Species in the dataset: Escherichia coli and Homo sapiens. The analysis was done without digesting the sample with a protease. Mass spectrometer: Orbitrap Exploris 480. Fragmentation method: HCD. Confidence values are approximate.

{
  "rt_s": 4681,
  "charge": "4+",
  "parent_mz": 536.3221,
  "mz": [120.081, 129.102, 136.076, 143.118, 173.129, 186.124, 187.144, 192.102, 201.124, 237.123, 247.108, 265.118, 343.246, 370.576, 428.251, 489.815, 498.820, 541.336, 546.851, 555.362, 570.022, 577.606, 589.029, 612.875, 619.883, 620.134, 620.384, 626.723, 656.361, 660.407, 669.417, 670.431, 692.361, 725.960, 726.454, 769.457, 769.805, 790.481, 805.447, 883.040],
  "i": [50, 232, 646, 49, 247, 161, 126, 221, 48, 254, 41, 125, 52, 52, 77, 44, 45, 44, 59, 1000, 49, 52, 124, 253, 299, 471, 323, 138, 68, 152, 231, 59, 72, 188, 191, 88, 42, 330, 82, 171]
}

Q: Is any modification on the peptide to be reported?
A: No reportable modification.

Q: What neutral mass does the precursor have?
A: M = (m/z − 1.00728) × 4 = 2141.259 Da.

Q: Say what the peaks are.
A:
| m/z | ion |
|---|---|
| 343.25 | y5(2+) |
| 555.36 | y9(2+) |
| 370.58 | y9(3+) |
| 612.88 | y10(2+) +D |
| 669.42 | y11(2+) +I |
| 725.96 | y12(2+) +I |
| 790.48 | y13(2+) +E |
| 570.02 | y14(3+) +K |
| 883.04 | y15(2+) +G |
| 589.03 | y15(3+) |
| 626.72 | y16(3+) +I |
| 660.41 | y17(3+) +T |
| 265.12 | b2 +YT |
| 692.36 | b6 |
| 805.45 | b7 +I |
| 546.85 | y9-NH3(2+) |
| 247.11 | b2-H2O |
| 237.12 | a2 |
| 186.12 | int(GK) |
| 428.25 | int(IGKE) |
| 136.08 | Imm-Y |

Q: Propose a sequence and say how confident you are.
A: YTIGKEIIDPVLDRIRKL
Estimated probability: 0.99
Close rivals: nothing close

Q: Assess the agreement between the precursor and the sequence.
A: The error is +1.0 ppm relative to the theoretical m/z of 536.3216.